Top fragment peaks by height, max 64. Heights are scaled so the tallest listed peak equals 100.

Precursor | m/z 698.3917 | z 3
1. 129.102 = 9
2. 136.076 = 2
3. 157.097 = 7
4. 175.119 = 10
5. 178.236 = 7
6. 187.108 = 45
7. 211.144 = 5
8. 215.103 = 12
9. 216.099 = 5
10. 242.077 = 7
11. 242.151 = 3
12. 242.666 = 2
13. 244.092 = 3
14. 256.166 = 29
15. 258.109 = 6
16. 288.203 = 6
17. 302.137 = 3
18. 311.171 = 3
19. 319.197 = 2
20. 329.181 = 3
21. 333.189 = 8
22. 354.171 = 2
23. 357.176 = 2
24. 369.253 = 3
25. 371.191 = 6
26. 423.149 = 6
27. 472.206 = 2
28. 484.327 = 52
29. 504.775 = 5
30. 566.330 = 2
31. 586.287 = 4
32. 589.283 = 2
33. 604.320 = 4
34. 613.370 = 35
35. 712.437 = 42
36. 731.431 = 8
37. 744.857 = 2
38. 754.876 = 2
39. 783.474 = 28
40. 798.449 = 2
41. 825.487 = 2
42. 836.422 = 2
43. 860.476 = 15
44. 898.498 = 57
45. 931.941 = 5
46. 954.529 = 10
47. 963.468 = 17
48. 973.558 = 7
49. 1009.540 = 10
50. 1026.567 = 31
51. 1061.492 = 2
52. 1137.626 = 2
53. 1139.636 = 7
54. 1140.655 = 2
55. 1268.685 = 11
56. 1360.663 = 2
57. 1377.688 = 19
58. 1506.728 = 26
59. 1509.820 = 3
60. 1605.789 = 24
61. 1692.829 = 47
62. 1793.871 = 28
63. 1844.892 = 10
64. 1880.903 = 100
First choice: GVVLSQLQELQDAVEPVLR
Certainty: firm, 99%
Mods: none
Elemental formula: C92H157N25O30
Error: +0.2 ppm
Measured neutral mass: 2092.153 Da
Annotated peaks: a2 = 129.102 | b2 = 157.097 | y1 = 175.119 | int. SQ = 216.099 | int. QL = 242.151 | y4 2+ = 242.666 | int. QD = 244.092 | b3 = 256.166 | int. QE = 258.109 | y2 = 288.203 | int. LSQ-H2O = 311.171 | int. LSQ = 329.181 | int. LQD = 357.176 | b4 = 369.253 | int. LQE = 371.191 | y4 = 484.327 | y9-H2O 2+ = 504.775 | b6-H2O = 566.330 | y5 = 613.370 | y6 = 712.437 | y7 = 783.474 | b8 = 825.487 | y8 = 898.498 | b9 = 954.529 | y9-NH3 = 1009.540 | y9 = 1026.567 | y10 = 1139.636 | y11 = 1268.685 | y13 = 1509.820

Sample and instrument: The study covers Spodoptera frugiperda and Trichoplusia ni. Conditions of this sample: strain: High Five; material: cells; extract: tryptic peptides, high pH reversed-phase prefractionated; method: MaxQuant Andromeda peak list, HCD FTMS. The digestion used trypsin. Processing: isotope clusters collapsed and converted to charge 1; other peaks left as measured.